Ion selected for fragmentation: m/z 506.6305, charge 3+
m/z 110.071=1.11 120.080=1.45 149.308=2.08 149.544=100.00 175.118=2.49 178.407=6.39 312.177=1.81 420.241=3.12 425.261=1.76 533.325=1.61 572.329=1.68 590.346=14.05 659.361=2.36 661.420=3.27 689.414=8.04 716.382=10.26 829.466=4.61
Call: [TMTpro]-DLGVLGSFIHR (prob. 0.99)
Monoisotopic mass: 1516.8687 Da
Precursor error: +0.7 ppm
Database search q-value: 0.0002
Protein match: Vacuolar protein sorting-associated protein 33A (VPS33A, Q96AX1)
Organism: Homo sapiens
Fragment ions:
m/z 110.071=1.11 [imm(H)] 120.080=1.45 [imm(F)] 149.308=2.08 [n/a] 149.544=100.00 [n/a] 175.118=2.49 [y1+] 178.407=6.39 [n/a] 312.177=1.81 [y2+] 420.241=3.12 [b1+] 425.261=1.76 [y3+] 533.325=1.61 [b2+] 572.329=1.68 [y4+] 590.346=14.05 [b3+] 659.361=2.36 [y5+] 661.420=3.27 [a4+] 689.414=8.04 [b4+] 716.382=10.26 [y6+] 829.466=4.61 [y7+]

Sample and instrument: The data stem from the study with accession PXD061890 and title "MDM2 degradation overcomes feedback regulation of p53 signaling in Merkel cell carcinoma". The sample comes from Homo sapiens. Proteolysis: trypsin. Measured on Orbitrap Fusion Lumos (HCD).